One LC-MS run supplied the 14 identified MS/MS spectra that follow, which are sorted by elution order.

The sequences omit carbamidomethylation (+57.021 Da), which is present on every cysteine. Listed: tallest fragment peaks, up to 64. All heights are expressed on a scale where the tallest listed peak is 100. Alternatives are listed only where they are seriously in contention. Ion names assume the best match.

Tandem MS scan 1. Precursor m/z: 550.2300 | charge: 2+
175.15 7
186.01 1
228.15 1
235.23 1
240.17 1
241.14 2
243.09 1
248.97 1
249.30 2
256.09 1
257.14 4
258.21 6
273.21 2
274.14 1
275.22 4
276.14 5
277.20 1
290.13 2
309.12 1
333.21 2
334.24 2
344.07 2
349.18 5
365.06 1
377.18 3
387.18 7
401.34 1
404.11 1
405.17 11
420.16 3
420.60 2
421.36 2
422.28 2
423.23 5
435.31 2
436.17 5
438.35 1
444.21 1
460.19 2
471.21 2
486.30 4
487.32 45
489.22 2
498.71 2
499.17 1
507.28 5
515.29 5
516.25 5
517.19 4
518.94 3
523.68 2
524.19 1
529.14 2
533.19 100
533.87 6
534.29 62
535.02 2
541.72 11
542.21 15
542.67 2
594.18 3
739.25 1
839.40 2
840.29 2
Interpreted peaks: 258.21 is y2-18, 276.14 is y2, 333.21 is y3, 334.24 is a3, 344.07 is b3-18, 420.16 is y4, 489.22 is y5-18, 507.28 is y5, 542.21 is parent-17^2+, 594.18 is y6
Ranking:
- EMTGSSSSGEK | 90%
Mods: none
Calculated mass: 1098.4499 Da

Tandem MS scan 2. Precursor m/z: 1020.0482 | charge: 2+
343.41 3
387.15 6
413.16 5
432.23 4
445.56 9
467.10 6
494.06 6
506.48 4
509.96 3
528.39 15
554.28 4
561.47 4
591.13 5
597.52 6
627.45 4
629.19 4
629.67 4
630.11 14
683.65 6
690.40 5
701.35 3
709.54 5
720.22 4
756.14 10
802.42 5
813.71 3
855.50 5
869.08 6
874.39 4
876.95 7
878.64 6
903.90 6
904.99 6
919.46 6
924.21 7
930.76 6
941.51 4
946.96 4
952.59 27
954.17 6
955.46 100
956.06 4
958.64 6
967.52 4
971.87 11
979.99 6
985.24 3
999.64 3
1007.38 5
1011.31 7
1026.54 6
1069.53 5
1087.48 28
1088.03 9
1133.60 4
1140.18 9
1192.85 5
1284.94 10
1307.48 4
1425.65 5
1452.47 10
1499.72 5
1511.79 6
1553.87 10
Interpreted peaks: 528.39 is y5, 597.52 is b5-17, 627.45 is y6, 941.51 is b8-18, 952.59 is y9, 956.06 is y17^2+, 1069.53 is b9-18, 1087.48 is b9, 1425.65 is y13, 1511.79 is b13, 1553.87 is y14
Ranking:
- KVEEKEESKPVEVPQGVK | 99%
Mods: none
Calculated mass: 2038.0946 Da

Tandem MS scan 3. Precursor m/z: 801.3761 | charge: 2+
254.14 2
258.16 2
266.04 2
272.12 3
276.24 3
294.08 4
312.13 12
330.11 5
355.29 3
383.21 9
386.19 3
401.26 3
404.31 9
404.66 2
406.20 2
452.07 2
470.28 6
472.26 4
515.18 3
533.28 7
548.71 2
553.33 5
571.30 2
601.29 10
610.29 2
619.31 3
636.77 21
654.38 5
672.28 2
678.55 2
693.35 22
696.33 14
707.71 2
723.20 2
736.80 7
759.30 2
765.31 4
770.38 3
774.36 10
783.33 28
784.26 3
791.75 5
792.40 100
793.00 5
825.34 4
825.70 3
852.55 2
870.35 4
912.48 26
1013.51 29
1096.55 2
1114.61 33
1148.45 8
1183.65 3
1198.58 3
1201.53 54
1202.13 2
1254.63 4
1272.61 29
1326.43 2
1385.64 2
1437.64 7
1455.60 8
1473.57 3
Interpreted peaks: 258.16 is y2-18, 276.24 is y2, 312.13 is b3-18, 330.11 is b3, 383.21 is b4-18, 386.19 is y3-18, 401.26 is b4, 404.31 is y3, 470.28 is b5-18, 533.28 is y4, 571.30 is b6-18, 601.29 is y10^2+, 636.77 is y11^2+, 672.28 is b7-18, 693.35 is y12^2+, 696.33 is y5, 759.30 is b8-18, 792.40 is parent-18^2+, 825.34 is y6, 912.48 is y7, 1013.51 is y8, 1096.55 is y9-18, 1114.61 is y9, 1183.65 is y10-18, 1198.58 is b11, 1201.53 is y10, 1254.63 is y11-18, 1272.61 is y11, 1385.64 is y12, 1437.64 is b13-18, 1455.60 is b13
Ranking:
- ESIASTTSEYEKEK | 99%
Mods: none
Calculated mass: 1600.7468 Da

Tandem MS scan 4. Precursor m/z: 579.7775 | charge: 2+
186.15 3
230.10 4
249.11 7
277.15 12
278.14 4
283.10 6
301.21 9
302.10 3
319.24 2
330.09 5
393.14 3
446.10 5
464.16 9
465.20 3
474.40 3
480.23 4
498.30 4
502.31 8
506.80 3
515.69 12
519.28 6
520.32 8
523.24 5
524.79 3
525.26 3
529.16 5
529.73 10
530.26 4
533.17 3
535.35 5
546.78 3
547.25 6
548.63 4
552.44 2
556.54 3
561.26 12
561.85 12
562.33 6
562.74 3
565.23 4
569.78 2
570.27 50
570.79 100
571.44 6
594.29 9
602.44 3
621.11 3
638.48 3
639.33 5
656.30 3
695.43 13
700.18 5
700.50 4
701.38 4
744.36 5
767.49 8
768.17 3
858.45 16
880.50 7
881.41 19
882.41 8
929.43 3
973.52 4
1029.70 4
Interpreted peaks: 230.10 is b3, 283.10 is b4-18, 301.21 is b4, 464.16 is b5, 465.20 is b5 iso1, 480.23 is y4, 515.69 is y9^2+, 547.25 is b6-18, 565.23 is b6, 570.79 is parent-18^2+, 594.29 is y5, 695.43 is y6, 858.45 is y7, 929.43 is y8
Ranking:
- GATAYTNSFAR | 99%
Mods: none
Calculated mass: 1157.5465 Da

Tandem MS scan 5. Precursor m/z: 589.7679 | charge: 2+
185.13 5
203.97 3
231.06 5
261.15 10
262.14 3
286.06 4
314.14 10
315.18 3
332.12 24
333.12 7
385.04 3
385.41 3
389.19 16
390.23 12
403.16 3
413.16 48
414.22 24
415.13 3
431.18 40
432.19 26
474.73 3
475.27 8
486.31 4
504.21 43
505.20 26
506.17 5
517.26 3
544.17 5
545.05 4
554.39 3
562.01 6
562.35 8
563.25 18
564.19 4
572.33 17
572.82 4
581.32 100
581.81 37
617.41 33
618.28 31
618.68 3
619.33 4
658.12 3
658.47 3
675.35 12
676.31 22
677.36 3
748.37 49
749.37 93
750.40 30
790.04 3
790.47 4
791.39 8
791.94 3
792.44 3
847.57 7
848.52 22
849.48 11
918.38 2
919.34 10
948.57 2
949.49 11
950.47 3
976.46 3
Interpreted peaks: 231.06 is b2, 261.15 is y3, 314.14 is b3-18 or y4-18, 332.12 is b3 or y4, 389.19 is y5, 403.16 is a4, 413.16 is b4-18, 431.18 is b4, 474.73 is y10^2+, 486.31 is y6-18, 504.21 is y6, 544.17 is b5-18, 562.35 is b5, 617.41 is y7, 675.35 is b6, 748.37 is y8, 790.47 is b7, 918.38 is b9, 948.57 is y10
Ranking:
- DDTVMLDGAGGK | 99%
Mods: none
Calculated mass: 1177.5285 Da

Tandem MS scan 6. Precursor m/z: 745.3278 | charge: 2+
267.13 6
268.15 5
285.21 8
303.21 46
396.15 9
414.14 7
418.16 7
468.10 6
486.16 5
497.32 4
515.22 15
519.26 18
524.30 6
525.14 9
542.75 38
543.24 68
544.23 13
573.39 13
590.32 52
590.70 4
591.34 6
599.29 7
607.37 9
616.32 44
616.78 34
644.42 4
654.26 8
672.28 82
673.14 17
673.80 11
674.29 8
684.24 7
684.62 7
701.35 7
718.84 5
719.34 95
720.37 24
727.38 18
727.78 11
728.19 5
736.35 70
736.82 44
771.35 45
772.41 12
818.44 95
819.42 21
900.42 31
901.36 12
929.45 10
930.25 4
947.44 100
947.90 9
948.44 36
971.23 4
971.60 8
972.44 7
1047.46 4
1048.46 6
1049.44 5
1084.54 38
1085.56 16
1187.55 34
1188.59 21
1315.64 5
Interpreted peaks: 285.21 is y3-18, 303.21 is y3, 418.16 is y4, 515.22 is a4, 519.26 is y5, 525.14 is b4-18, 542.75 is y10^2+, 543.24 is b4, 544.23 is b4 iso1, 590.32 is y6, 607.37 is y11-18^2+, 616.32 is y11^2+, 644.42 is a5, 654.26 is b5-18, 672.28 is b5, 673.14 is b5 iso1, 673.80 is y12^2+, 701.35 is y7-18, 719.34 is y7, 720.37 is y7 iso1, 736.35 is parent-18^2+, 771.35 is b6, 772.41 is b6 iso1, 818.44 is y8, 819.42 is y8 iso1, 900.42 is b7, 901.36 is b7 iso1, 929.45 is y9-18, 947.44 is y9, 1084.54 is y10, 1085.56 is y10 iso1, 1187.55 is b10, 1188.59 is b10 iso1, 1315.64 is b12
Ranking:
- (ac)-TDFHEVEATDGAR | 99%
Mods: acetylation on the N-terminus
Calculated mass: 1488.6481 Da

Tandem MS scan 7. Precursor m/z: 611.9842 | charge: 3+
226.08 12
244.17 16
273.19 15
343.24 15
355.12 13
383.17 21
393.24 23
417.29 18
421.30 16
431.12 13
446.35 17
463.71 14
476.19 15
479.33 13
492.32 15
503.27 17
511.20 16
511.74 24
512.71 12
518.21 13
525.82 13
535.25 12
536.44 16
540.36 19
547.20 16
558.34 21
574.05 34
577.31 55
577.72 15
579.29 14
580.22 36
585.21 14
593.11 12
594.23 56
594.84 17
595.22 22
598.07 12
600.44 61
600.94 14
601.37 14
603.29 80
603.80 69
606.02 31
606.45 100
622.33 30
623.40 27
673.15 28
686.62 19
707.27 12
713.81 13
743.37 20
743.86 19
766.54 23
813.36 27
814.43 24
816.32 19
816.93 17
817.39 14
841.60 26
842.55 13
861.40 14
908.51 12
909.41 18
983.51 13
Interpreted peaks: 244.17 is y2, 463.71 is b8^2+, 492.32 is b9^2+, 511.20 is y9^2+, 535.25 is y4, 574.05 is y15^3+, 606.02 is parent-18^3+, 622.33 is y5, 813.36 is b7, 908.51 is y8, 983.51 is b9
Ranking:
- DSFNHVILGTQSYKPK | 99%
Mods: none
Calculated mass: 1832.9421 Da

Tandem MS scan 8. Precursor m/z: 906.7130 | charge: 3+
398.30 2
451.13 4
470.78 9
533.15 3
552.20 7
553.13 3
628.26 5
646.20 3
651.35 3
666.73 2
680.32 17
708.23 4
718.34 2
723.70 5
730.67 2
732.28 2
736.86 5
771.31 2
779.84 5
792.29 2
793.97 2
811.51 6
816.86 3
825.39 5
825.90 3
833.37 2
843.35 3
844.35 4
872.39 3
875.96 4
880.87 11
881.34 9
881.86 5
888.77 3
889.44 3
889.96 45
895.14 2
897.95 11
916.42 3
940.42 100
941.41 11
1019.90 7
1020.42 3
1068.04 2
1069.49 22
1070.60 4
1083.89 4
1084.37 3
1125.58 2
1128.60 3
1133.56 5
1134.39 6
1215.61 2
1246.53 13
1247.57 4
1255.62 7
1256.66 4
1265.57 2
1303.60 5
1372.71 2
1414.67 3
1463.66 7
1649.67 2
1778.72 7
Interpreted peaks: 451.13 is y4, 470.78 is y9^2+, 552.20 is y5, 553.13 is y5 iso1, 628.26 is y11^2+, 680.32 is y7, 708.23 is y12^2+, 732.28 is b13^2+, 736.86 is y13^2+, 843.35 is y8, 880.87 is b15-18^2+, 889.96 is b15^2+, 916.42 is b8, 940.42 is y9, 941.41 is y9 iso1, 1019.90 is b17^2+, 1069.49 is y10, 1070.60 is y10 iso1, 1133.56 is b10, 1246.53 is b11, 1247.57 is b11 iso1, 1255.62 is y11, 1256.66 is y11 iso1, 1303.60 is b12, 1463.66 is b13, 1649.67 is b14, 1778.72 is b15
Ranking:
- ALYTSHENGCIGCWEPYGATSGCK | 90%
Mods: only the fixed ones
Calculated mass: 2717.1309 Da

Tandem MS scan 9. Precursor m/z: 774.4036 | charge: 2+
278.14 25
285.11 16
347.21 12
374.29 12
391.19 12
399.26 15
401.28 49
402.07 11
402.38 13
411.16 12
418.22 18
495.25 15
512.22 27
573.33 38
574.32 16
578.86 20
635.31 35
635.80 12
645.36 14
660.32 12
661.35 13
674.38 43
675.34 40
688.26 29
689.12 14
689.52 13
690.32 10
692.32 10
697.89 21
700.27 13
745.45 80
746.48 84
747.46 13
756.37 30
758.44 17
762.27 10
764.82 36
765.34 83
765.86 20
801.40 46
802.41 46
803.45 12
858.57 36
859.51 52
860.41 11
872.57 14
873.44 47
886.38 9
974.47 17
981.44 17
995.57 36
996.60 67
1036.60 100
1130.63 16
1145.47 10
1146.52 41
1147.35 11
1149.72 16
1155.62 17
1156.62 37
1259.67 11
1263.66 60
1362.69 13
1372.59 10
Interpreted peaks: 285.11 is b3, 347.21 is y3, 399.26 is b4, 418.22 is y4, 495.25 is b5-17, 512.22 is b5, 645.36 is y6, 758.44 is y7, 765.34 is parent-18^2+, 873.44 is y8, 886.38 is b8-17, 1036.60 is y9, 1130.63 is b10, 1149.72 is y10, 1263.66 is y11, 1362.69 is y12
Ranking:
- NAVNIYDLQVAAEK | 99%
Mods: none
Calculated mass: 1546.7991 Da

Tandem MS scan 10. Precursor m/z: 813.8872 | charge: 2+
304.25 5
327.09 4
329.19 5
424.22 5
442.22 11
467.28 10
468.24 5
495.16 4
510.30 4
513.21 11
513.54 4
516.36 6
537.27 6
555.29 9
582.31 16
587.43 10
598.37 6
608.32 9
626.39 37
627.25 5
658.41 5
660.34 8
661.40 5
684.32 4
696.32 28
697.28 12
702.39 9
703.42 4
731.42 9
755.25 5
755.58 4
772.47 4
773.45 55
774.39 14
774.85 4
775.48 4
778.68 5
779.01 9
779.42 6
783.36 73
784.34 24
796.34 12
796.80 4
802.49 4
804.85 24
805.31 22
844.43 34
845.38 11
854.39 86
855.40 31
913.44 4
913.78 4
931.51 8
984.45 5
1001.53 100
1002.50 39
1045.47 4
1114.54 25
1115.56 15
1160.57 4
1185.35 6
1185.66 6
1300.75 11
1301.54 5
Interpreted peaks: 304.25 is y2, 327.09 is b4, 424.22 is b5-18, 442.22 is b5, 467.28 is y3, 495.16 is b6-18, 513.21 is b6, 582.31 is y4, 598.37 is a7, 608.32 is b7-18, 626.39 is b7, 627.25 is b7 iso1, 696.32 is y5, 697.28 is y5 iso1, 755.58 is b8-18, 773.45 is b8, 774.39 is b8 iso1, 783.36 is y6, 784.34 is y6 iso1, 804.85 is parent-18^2+, 844.43 is b9, 845.38 is b9 iso1, 854.39 is y7, 855.40 is y7 iso1, 913.44 is b10-18, 931.51 is b10, 984.45 is y8-17, 1001.53 is y8, 1002.50 is y8 iso1, 1045.47 is b11, 1114.54 is y9, 1115.56 is y9 iso1, 1160.57 is b12, 1185.66 is y10, 1300.75 is y11
Ranking:
- LAAADALFASNDYER | 99%
Mods: none
Calculated mass: 1625.7686 Da

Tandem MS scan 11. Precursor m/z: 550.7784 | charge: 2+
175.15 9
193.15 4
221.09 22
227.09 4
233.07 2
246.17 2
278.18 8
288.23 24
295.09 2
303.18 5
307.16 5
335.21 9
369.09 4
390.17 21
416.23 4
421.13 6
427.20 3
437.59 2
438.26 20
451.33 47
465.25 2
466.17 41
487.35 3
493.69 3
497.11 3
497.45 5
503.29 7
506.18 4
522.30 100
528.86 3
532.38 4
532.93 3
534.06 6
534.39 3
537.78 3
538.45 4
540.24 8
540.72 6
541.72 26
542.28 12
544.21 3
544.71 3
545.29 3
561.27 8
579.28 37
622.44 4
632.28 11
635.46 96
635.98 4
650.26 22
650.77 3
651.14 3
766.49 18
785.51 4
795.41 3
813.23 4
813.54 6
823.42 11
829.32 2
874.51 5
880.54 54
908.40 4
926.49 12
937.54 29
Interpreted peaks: 175.15 is y1, 193.15 is a2, 221.09 is b2, 278.18 is b3, 288.23 is y2, 307.16 is a4, 335.21 is b4, 438.26 is a5, 451.33 is y3, 466.17 is b5, 522.30 is y4, 541.72 is parent-18^2+, 561.27 is b6-18, 579.28 is b6, 632.28 is b7-18, 635.46 is y5, 650.26 is b7, 766.49 is y6, 795.41 is b8-18, 813.54 is b8, 823.42 is y7, 880.54 is y8, 908.40 is b9-18, 926.49 is b9, 937.54 is y9
Ranking:
- YGGGMLAYLR | 99%
Mods: none
Calculated mass: 1099.5485 Da

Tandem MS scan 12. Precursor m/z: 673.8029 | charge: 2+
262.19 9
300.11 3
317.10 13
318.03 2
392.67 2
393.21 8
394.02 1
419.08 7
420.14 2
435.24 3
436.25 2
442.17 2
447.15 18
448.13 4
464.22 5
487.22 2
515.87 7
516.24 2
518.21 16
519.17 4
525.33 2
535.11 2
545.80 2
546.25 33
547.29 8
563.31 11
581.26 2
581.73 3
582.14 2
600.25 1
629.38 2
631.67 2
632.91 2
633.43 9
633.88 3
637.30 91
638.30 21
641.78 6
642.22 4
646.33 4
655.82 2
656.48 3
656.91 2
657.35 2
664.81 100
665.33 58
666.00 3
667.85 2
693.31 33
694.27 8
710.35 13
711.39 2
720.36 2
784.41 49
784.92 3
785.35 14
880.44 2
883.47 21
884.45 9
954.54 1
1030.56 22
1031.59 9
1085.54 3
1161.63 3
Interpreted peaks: 262.19 is y2, 300.11 is b3-17, 317.10 is b3, 393.21 is y3, 394.02 is y3 iso1, 447.15 is b4-17, 448.13 is b4-17 iso1, 464.22 is b4, 515.87 is y8^2+, 546.25 is b5-17, 547.29 is b5-17 iso1, 563.31 is b5, 637.30 is y5, 638.30 is y5 iso1, 664.81 is parent-18^2+, 693.31 is b6-17, 694.27 is b6-17 iso1, 710.35 is b6, 711.39 is b6 iso1, 784.41 is y6, 883.47 is y7, 884.45 is y7 iso1, 1030.56 is y8, 1031.59 is y8 iso1, 1085.54 is b9, 1161.63 is y9
Ranking:
- QGMFVM(ox)PFMSR | 99%
Mods: oxidation on M6
Calculated mass: 1345.5981 Da

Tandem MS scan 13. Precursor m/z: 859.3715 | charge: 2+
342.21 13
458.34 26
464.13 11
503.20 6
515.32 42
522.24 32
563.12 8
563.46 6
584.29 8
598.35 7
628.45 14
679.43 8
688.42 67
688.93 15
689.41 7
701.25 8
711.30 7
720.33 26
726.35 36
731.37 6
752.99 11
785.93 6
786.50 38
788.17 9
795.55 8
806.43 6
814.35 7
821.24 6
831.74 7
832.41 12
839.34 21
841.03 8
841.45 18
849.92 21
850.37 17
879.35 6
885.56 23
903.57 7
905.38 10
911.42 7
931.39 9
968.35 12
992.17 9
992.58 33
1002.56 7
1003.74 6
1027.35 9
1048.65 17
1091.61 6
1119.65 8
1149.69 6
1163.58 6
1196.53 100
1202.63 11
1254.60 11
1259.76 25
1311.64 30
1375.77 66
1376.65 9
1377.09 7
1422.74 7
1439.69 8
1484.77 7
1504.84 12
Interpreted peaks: 464.13 is y4, 522.24 is b4, 563.12 is y5, 711.30 is y12-18^2+, 720.33 is y12^2+, 726.35 is y6, 785.93 is y13^2+, 839.34 is y7, 850.37 is parent-18^2+, 879.35 is b7, 968.35 is y8, 992.58 is b8, 1196.53 is y10, 1254.60 is b10, 1311.64 is y11, 1422.74 is y12-17, 1439.69 is y12, 1484.77 is b12
Ranking:
- FMQDPMEIYVDDSK | 99%
Mods: none
Calculated mass: 1716.7375 Da

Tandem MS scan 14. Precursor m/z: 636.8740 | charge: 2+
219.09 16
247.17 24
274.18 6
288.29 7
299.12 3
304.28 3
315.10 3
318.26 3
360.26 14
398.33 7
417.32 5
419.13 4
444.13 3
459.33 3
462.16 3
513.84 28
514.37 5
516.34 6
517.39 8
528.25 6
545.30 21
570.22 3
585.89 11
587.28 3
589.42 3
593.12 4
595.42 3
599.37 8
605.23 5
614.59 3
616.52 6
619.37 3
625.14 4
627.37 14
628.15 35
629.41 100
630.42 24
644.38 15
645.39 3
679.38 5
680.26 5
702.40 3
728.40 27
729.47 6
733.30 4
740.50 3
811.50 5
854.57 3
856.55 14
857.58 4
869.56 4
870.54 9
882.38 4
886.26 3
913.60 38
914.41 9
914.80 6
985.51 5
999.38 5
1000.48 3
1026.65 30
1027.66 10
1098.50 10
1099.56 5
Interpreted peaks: 219.09 is a2, 247.17 is b2, 288.29 is y2, 360.26 is b3, 417.32 is b4, 419.13 is y3, 513.84 is y9^2+, 528.25 is b5-17, 545.30 is b5, 627.37 is b6-17, 628.15 is parent-18^2+, 629.41 is y5, 630.42 is y5 iso1, 644.38 is b6, 645.39 is b6 iso1, 728.40 is y6, 729.47 is y6 iso1, 854.57 is b8, 856.55 is y7, 857.58 is y7 iso1, 913.60 is y8, 914.41 is y8 iso1, 985.51 is b9, 1026.65 is y9, 1027.66 is y9 iso1
Ranking:
- VFLGQVPIMLR | 99%
Mods: none
Calculated mass: 1271.7424 Da

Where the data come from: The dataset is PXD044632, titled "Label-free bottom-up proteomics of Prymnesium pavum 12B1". The material is from Prymnesium parvum. The sample: strain: 12B1; material: lyophilized cell pellet; extract: tryptic peptides (urea/SDS lysate). The protease here was trypsin. Spectra from Orbitrap Fusion, fragmentation method CID. The fragment scans are low resolution (about ±0.5 m/z).